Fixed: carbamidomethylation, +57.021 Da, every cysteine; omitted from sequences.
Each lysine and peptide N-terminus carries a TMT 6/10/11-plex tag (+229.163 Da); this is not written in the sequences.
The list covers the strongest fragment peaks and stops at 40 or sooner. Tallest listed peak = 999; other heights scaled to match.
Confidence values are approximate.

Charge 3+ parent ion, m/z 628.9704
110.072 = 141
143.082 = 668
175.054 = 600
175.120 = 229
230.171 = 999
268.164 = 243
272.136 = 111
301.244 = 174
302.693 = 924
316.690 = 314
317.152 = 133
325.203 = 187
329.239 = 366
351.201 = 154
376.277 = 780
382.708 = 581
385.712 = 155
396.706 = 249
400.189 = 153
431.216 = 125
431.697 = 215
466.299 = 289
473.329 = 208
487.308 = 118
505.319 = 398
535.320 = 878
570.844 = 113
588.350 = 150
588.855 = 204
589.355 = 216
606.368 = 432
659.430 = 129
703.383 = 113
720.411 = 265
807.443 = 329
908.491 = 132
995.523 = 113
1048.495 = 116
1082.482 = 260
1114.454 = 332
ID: VHS[+79.9663]PCSTSNTEK 0.99
Mods: phosphorylation on S3
Molecular formula: C69[13C]8H128N19[15N]2O29PS
Monoisotopic mass: 1883.8854 Da
Backbone bonds with an ion: 10 of 11
From protein: RNA-binding region-containing protein 3 (Rnpc3, Q3UZ01)
Taxon: Mus musculus
Observed mass: 1883.889 Da
Matched peaks: y(1) (376.277), y(2) (505.319), y(3) (606.368), y(4) (720.411), y(5) (807.443), y(6) (908.491), y(7) (995.523), b(1) (329.239), b(2) (466.299), b(3)^2 (317.152), y(2)-H2O (487.308), y(3)-H2O (588.350), y(4)-NH3 (703.383), b(3)-H3PO4 (535.320), b(3)-H3PO4^2 (268.164), b(4)-H3PO4^2 (316.690), b(5)-H3PO4^2 (396.706), a(1) (301.244), Imm-H (110.072), whole tag (230.171)

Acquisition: The specimen is from Mus musculus. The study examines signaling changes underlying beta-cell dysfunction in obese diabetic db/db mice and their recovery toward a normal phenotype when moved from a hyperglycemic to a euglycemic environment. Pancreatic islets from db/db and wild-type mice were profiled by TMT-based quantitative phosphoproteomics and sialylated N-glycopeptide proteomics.